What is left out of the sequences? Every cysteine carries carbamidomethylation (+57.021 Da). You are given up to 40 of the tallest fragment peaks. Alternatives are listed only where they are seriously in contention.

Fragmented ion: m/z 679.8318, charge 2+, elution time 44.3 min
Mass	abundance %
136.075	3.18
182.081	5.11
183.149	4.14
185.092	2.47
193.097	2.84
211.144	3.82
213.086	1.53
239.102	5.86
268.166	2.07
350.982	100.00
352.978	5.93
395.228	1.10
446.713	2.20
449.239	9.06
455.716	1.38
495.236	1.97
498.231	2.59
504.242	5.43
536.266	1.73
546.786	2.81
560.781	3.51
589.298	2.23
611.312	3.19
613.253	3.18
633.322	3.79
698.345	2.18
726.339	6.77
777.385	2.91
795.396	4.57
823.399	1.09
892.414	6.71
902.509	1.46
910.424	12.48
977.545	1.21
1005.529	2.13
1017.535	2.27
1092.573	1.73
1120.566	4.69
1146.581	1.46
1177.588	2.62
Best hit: DPEDRIPSPLGY, confident
Modifications: none | Monoisotopic mass: 1357.6514 Da | Cleavages seen: 10 of 11 | Observed mass: 1357.649 Da
Annotation:
136.075 Y immonium
182.081 y_1
185.092 a_2
213.086 b_2
239.102 y_2
268.166 int(PLG)
395.228 int(IPSP)
446.713 b_8-18^2
449.239 y_4
455.716 b_8^2
495.236 b_9-18^2
498.231 int(PEDR)
504.242 b_9^2
536.266 y_5
560.781 b_10^2
589.298 b_11^2
611.312 int(PEDRI)
613.253 b_5
633.322 y_6
698.345 a_6
726.339 b_6
795.396 a_7
823.399 b_7
892.414 b_8-18
902.509 y_8
910.424 b_8
1017.535 y_9
1092.573 a_10
1120.566 b_10
1146.581 y_10
1177.588 b_11

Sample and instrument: Source species: Homo sapiens. Spectra were acquired by HCD fragmentation.